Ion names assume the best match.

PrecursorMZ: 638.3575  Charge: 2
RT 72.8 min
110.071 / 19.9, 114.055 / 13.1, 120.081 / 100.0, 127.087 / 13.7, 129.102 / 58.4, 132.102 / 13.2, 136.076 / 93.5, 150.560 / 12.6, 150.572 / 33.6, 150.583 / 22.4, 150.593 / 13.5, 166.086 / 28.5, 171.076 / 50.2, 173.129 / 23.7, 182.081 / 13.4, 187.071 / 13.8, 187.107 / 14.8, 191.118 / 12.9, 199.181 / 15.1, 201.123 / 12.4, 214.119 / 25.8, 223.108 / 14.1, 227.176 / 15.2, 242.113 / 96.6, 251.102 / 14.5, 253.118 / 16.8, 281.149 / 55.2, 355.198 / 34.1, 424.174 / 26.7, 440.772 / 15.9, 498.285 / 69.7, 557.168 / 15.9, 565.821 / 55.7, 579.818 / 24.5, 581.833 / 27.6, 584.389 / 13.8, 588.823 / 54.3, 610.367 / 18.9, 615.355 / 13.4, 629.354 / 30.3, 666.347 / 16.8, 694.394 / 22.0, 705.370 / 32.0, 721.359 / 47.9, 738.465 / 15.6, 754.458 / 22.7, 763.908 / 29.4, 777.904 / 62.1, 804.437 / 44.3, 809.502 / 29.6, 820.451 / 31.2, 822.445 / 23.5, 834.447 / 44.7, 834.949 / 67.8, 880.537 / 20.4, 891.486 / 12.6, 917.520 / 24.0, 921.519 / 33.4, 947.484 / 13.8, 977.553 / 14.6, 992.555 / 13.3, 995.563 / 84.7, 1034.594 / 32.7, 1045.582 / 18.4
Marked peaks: {"b1+": 114.055, "immonium Y": 136.076, "b2+": 171.076, "int AD": 187.071, "a3+": 214.119, "b3+": 242.113, "y2+": 281.149, "b4+": 355.198, "b9++": 440.772, "b10++": 498.285, "b11++": 579.818, "y11++": 581.833, "b6+": 610.367, "precursor-H2O++": 629.354, "y6+": 666.347, "b7+": 738.465, "y7-H2O+": 804.437, "b8+": 809.502, "y7+": 822.445, "b9+": 880.537, "y8+": 921.519, "b10-H2O+": 977.553, "b10+": 995.563, "y9+": 1034.594}
Possible peptides:
1. (+42.01)-AGALVRKAADYV, probability 99%
PTMs: acetylation on the N-terminus; Elemental formula: C57H94N16O17; Monoisotopic mass: 1274.6983 Da; Intensity explained: 45%; Backbone bonds with an ion: 11 of 11; Protein match: Mitochondrial pyruvate carrier 1 (MPC1, Q9Y5U8); Protein positions: 2-13; Observed mass: 1274.700 Da

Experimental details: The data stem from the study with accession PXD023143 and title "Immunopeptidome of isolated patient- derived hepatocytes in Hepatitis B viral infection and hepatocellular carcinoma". The biological material was derived from Homo sapiens. HLA-I immunoprecipitation from isolated hepatocytes; peptides eluted with 0.15% TFA, 10 kDa filtered, C18/HLB desalted; nanoLC (50 cm C18, 2 h gradient) on Orbitrap Fusion Lumos, positive mode, DDA with HCD fragmentation. Recorded for this sample: extract: HLA-I bound peptides (immunoprecipitation). Sample preparation did not include digestion with a protease. Peptides were fragmented with HCD and the spectra were recorded on Orbitrap Fusion Lumos.